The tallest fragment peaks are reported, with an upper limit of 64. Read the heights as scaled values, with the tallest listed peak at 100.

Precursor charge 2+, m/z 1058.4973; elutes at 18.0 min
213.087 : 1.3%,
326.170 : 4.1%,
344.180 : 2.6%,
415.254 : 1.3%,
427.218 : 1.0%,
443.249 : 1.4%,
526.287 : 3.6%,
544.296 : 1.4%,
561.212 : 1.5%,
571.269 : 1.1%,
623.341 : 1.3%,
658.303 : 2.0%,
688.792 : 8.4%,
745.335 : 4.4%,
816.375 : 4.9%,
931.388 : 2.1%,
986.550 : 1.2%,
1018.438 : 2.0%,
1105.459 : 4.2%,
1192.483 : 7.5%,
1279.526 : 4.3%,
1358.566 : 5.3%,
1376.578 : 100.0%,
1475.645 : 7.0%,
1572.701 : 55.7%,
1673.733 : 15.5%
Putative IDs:
* ETLVTPVPSSSSDASSSSYSK, near certain
PTMs: none | Formula: C88H142N22O38 | Theoretical neutral mass: 2114.9855 Da | Precursor mass error: -2.6 ppm | Backbone bonds with an ion: 14 of 20 | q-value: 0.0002 | Observed mass: 2114.980 Da | Residues the ladder does not order: E1-L3, S17-K21
Assignments: 1376.578 y14; 1572.701 y16; 1673.733 y17; 688.792 y14++; 1192.483 y12; 1475.645 y15; 1358.566 y14-H2O; 816.375 y8; 745.335 y7; 1279.526 y13; 1105.459 y11; 326.170 b3-H2O; 526.287 b5-H2O; 344.180 b3; 931.388 y9; 658.303 y6; 1018.438 y10; 561.212 PSSSSD internal; 443.249 b4; 544.296 b5; 415.254 a4; 213.087 b2-H2O; 623.341 b6-H2O; 571.269 y5

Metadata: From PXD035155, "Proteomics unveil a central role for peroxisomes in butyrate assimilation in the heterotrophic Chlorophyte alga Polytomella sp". The sample material stems from Polytomella sp. SAG 198.80. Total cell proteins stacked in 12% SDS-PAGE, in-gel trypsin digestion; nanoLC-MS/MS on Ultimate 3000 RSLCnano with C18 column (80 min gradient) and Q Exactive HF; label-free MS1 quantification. Sample details: strain: SAG 198.80; material: cells; medium: HBP medium with butyrate (1 gC/L); time: exponential growth phase. Peptides were produced with trypsin as the protease. The mass spectrometer was Q Exactive HF.